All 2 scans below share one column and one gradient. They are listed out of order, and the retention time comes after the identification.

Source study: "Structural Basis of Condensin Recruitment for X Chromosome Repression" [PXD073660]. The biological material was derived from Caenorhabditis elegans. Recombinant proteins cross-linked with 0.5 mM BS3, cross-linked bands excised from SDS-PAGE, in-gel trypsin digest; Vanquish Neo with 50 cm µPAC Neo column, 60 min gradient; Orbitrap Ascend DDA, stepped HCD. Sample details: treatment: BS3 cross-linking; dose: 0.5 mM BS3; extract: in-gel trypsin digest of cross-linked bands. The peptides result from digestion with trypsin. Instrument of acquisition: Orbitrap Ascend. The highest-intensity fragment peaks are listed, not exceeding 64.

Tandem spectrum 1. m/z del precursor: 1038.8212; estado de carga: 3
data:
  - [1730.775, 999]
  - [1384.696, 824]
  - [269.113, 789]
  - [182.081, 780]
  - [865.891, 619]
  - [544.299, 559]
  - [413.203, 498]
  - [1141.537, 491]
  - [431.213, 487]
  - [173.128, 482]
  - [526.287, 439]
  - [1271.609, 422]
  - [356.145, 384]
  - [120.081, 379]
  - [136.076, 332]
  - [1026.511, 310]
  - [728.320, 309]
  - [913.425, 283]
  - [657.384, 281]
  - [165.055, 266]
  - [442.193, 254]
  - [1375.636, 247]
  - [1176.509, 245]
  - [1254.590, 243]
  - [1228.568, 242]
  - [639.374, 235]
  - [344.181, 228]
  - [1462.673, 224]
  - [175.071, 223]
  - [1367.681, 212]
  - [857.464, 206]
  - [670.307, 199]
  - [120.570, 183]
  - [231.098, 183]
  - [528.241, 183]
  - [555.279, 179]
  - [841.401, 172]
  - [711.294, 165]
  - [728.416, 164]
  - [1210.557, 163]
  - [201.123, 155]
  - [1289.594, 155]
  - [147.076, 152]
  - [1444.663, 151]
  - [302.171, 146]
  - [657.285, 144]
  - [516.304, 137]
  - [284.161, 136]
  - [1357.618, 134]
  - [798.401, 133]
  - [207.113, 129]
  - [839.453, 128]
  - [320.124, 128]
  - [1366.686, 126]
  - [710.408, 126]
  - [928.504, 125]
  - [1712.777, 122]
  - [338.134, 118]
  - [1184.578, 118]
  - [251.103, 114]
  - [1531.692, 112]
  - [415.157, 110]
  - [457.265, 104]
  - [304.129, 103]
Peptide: SITEIIAEADNNIPSEQIDKDIDSFSSY
Chance of being right: 0.99
Not ruled out: none in contention
Annotation: imm F = 120.081; imm Y = 136.076; int SS-CO = 147.076; a(2) = 173.128; int SS = 175.071; y(1) = 182.081; b(2) = 201.123; int TE = 231.098; y(2)-H2O = 251.103; y(2) = 269.113; b(3)-H2O = 284.161; b(3) = 302.171; y(3)-H2O = 338.134; int ITE = 344.181; y(3) = 356.145; b(4)-H2O = 413.203; int ADNN = 415.157; b(4) = 431.213; int PSEQ = 442.193; int ITEI = 457.265; a(5) = 516.304; b(5)-H2O = 526.287; b(5) = 544.299; int PSEQI = 555.279; b(6)-H2O = 639.374; b(6) = 657.384; int PSEQID = 670.307; b(7)-H2O = 710.408; b(7) = 728.416; b(8)-H2O = 839.453; b(8) = 857.464; y(15)^2+ = 865.891; y(16)-H2O^2+ = 913.425; b(9) = 928.504; y(10) = 1176.509; b(12)-NH3 = 1254.590; b(12) = 1271.609; y(11) = 1289.594; b(13)-H2O = 1366.686; b(13) = 1384.696; y(15)-H2O = 1712.777; y(15) = 1730.775
tR = 62.8 min

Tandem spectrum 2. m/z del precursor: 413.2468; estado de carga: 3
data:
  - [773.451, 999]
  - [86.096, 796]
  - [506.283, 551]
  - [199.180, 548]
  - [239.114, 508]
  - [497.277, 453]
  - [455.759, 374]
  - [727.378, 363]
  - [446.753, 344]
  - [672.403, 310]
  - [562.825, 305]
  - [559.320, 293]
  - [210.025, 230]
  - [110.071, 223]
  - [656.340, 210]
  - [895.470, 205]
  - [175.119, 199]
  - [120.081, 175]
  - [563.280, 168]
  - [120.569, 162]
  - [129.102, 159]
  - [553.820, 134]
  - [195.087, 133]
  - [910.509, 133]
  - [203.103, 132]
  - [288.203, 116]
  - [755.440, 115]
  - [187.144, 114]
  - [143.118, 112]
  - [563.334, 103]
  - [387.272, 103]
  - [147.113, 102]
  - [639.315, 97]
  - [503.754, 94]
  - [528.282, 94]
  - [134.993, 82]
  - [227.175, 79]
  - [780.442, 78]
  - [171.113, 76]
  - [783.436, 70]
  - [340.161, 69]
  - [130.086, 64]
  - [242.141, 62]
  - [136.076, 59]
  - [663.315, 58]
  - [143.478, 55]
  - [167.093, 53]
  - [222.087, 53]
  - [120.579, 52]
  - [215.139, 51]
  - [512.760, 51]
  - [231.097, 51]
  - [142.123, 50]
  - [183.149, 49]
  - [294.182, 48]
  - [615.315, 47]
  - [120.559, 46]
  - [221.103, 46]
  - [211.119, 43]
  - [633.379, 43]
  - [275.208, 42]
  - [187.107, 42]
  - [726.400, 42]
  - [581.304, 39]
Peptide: LITHTLD(cam)VIR
Chance of being right: 0.90
Not ruled out: none in contention
Annotation: imm L/I = 86.096; imm H = 110.071; y(1) = 175.119; int IT-CO = 187.144; a(2) = 199.180; int TH-CO = 211.119; int IT = 215.139; int TH-H2O = 221.103; b(2) = 227.175; int TH = 239.114; y(2) = 288.203; int THT = 340.161; y(3) = 387.272; y(7)-H2O^2+ = 446.753; y(7)^2+ = 455.759; y(8)-H2O^2+ = 497.277; y(8)^2+ = 506.283; y(9)-H2O^2+ = 553.820; y(4) = 559.320; y(9)^2+ = 562.825; y(5) = 672.403; y(6)-H2O = 755.440; y(6) = 773.451; y(7) = 910.509
tR = 37.5 min